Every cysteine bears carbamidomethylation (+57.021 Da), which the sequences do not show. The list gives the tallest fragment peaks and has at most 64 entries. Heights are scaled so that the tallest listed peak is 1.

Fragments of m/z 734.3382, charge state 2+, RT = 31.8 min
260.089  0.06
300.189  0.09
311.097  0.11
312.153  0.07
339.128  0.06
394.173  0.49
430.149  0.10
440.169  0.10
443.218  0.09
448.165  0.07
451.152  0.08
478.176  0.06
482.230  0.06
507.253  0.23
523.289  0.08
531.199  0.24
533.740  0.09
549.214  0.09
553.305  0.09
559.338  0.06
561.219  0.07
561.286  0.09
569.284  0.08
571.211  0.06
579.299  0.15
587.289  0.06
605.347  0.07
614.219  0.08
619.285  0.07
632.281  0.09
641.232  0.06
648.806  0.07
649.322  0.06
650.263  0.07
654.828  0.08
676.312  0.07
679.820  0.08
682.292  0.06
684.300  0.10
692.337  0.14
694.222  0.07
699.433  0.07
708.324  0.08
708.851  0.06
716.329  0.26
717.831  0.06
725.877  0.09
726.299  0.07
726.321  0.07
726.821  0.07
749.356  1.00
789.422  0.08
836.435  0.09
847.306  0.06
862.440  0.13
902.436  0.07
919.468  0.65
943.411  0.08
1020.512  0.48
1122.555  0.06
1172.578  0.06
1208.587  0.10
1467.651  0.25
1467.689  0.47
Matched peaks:
y3 +SCK	394.173
y4 +L	507.253
y6 +NA	692.337
y7 +G	749.356
y8 +L	862.440
y9 +G	919.468
y10 +T	1020.512
y11(2+) +T	561.286
y12 +S	1208.587
b3 +SDG	260.089
b5 +ST	448.165
b6 +T	549.214
y9-17	902.436
b5-18	430.149
b6-18	531.199
b11-18	943.411
Top candidate: SDGSTTGLGNALSCK
ID confidence: very strong, 99%
Mods: only the fixed ones
Chemical formula: C57H98N18O25S
Matched intensity: 48%
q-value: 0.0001
From protein: Apolipoprotein B-100 (apoba, A0A6P6R9U7)
Location: 1543-1557
Order not fixed by the main ion series: S1-G3, N10-A11, S13-K15

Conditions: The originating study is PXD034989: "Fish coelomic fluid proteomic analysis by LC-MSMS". Peptides were produced with trypsin as the protease. Acquisition instrument: timsTOF Pro.